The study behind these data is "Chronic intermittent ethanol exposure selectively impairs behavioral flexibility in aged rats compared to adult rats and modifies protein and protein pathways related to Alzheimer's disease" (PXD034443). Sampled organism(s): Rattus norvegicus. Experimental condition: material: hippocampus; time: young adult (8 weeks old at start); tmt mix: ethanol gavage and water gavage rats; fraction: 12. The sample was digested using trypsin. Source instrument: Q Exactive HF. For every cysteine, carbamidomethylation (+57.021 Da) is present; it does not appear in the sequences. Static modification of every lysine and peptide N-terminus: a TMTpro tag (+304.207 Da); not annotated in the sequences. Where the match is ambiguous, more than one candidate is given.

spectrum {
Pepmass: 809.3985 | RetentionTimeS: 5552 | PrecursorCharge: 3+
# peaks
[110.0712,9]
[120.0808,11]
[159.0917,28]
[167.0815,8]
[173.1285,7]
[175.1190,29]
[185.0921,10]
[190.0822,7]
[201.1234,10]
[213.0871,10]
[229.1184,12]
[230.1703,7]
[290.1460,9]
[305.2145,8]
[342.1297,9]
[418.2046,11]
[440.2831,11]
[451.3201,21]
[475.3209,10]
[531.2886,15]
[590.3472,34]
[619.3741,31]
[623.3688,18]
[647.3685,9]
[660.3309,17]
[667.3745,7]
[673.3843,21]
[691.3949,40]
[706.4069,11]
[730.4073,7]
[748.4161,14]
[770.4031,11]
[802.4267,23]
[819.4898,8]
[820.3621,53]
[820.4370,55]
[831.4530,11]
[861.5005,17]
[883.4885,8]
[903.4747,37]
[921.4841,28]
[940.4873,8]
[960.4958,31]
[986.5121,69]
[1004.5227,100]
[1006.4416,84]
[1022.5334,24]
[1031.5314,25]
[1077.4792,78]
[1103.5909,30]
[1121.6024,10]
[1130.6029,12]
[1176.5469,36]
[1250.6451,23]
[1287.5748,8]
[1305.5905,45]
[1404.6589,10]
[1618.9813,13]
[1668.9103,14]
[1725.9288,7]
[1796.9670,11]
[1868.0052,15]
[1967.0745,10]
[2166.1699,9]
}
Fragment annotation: y1 175.1190, y2 290.1460, y3 418.2046, y4 531.2886, y5 660.3309, y6 820.3621, y7 1006.4416, y8 1077.4792, y9 1176.5469, y10 1305.5905, y11 1404.6589, b2 475.3209, b3 590.3472, b4 691.3949, b5 820.4370, b6 921.4841, b7 1022.5334, b8 1121.6024, b9 1250.6451, y10-H2O 1287.5748, b4-H2O 673.3843, b5-H2O 802.4267, b6-H2O 903.4747, b7-H2O 1004.5227, b8-H2O 1103.5909, internal-TV-CO 173.1285, internal-TV 201.1234, internal-LD 229.1184, imm. W 159.0917, cleaved tag 305.2145
Top hit: GLDTETTVEVAWCELQDR, 99%
Mods: only the fixed ones
Molecular formula: C97[13C]7H165N25[15N]2O37S
Theoretical neutral mass: 2425.1756 Da
Explained intensity: 65%
Cleavages seen: 16 of 17
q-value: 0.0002
Observed mass: 2425.174 Da
Order taken from the database: G1-L2